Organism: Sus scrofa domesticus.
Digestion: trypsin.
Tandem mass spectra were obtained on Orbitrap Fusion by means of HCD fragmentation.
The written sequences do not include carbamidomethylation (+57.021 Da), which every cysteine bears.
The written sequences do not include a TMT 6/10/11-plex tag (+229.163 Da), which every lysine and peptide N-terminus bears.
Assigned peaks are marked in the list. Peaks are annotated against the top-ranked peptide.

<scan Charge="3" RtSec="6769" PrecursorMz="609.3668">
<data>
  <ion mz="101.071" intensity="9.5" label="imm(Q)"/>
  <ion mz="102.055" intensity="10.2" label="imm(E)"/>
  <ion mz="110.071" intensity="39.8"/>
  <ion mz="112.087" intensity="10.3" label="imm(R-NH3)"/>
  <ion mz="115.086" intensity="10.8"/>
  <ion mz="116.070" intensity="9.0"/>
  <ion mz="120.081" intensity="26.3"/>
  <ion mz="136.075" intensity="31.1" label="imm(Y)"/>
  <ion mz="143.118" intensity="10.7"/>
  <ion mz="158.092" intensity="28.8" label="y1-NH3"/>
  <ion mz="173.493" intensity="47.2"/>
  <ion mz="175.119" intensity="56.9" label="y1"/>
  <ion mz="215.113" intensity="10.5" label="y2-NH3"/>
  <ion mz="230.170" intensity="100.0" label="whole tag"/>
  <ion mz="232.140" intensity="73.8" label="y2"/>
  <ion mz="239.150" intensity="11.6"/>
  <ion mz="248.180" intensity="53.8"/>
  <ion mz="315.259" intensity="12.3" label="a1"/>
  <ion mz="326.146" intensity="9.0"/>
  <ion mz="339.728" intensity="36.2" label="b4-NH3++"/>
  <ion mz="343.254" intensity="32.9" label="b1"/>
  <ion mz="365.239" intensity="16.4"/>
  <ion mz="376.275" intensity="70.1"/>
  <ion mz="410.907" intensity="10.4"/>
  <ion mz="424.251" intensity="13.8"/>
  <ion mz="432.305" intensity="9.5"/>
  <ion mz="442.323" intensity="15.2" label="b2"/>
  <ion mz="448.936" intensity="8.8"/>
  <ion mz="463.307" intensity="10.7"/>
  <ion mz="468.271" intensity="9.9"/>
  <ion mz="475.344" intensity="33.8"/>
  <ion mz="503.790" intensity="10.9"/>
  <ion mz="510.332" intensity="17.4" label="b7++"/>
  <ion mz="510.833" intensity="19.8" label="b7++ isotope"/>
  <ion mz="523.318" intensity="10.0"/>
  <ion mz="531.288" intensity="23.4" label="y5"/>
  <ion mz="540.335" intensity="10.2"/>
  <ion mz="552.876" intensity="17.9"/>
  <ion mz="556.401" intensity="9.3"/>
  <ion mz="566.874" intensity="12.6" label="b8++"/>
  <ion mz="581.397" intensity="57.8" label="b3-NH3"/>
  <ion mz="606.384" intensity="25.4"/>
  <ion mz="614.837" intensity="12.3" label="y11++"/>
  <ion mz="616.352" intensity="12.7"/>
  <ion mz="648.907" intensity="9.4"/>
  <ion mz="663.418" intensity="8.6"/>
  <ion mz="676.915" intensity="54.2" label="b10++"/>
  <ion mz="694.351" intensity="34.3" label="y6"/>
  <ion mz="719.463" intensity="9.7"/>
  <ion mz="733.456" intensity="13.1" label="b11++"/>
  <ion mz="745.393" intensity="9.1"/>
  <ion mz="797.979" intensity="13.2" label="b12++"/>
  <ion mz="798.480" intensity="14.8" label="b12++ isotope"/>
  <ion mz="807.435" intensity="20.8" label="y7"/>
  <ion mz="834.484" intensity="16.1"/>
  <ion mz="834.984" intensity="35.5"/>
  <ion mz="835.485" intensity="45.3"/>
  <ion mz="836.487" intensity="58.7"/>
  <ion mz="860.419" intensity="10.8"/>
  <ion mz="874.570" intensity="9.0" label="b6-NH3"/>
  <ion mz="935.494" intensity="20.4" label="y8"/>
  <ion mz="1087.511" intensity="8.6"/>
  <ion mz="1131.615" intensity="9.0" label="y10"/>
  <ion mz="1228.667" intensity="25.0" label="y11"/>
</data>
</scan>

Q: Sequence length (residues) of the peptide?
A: Length: 14 residues.

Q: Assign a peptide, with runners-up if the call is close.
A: LVRPPVQIYGIEGR
Confidence in the match: almost certain, 99%

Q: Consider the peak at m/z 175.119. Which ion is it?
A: The annotation at m/z 175.119 is y1, which stands for the last residue (R), charge 1+.